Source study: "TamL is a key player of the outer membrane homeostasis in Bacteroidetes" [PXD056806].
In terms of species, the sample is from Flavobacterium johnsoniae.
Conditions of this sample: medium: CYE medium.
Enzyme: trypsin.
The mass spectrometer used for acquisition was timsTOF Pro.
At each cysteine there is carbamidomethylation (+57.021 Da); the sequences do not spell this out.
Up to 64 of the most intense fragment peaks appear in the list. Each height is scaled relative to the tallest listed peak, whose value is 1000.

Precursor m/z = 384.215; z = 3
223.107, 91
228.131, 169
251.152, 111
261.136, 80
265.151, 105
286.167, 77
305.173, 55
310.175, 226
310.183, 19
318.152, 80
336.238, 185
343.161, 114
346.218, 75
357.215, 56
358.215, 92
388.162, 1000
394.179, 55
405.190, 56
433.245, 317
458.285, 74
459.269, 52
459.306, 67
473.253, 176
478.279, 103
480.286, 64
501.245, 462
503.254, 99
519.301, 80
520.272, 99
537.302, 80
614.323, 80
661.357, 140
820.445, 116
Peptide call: TNRELNLYK
Posterior probability: 0.90
Modifications: none; Elemental formula: C50H83N15O16; Calculated monoisotopic mass: 1149.6142 Da; Organism: Flavobacterium johnsoniae
Annotated peaks: y2 310.18; y7-H2O++ 459.27; b4 501.25; y4-NH3 520.27; y4 537.30; b5 614.32